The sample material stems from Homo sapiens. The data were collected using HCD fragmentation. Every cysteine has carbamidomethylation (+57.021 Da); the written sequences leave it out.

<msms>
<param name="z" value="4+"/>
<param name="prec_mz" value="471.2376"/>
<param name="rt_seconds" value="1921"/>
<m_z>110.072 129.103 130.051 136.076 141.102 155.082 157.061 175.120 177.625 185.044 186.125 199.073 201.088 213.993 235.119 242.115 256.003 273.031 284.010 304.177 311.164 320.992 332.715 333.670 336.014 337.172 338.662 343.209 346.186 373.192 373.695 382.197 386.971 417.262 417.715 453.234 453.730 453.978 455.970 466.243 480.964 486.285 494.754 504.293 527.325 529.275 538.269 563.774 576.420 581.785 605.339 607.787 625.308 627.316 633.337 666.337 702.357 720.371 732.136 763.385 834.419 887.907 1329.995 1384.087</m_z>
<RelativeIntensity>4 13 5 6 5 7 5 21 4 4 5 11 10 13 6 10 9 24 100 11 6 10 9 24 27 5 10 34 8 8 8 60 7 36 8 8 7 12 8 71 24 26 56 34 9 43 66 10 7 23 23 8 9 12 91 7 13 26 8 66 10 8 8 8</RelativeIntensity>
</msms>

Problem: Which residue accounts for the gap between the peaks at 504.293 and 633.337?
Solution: Gap 129.044: glutamate (E), residue mass 129.043.

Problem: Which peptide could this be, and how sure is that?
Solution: RFLSESSSGPAPHGEPAR, very strong

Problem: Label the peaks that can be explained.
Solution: 110.072: immonium H, 155.082: internal GP, 175.120: y1, 235.119: internal PH, 242.115: internal SGP, 304.177: b2, 311.164: y9+++, 333.670: y6++, 343.209: y3, 373.192: y7-H2O++, 382.197: y7++, 417.262: b3, 417.715: y8++, 466.243: y9++, 486.285: b4-H2O, 494.754: y10++, 504.293: b4, 529.275: y5, 538.269: y11++, 581.785: y12++, 605.339: a5, 625.308: y13++, 633.337: b5, 666.337: y6, 702.357: b6-H2O, 720.371: b6, 763.385: y7, 834.419: y8

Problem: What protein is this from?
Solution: Kinase D-interacting substrate of 220 kDa (KIDINS220, Q9ULH0), residues 1289 to 1306.

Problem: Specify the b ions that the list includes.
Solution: b2, b3, b4, b5 and b6.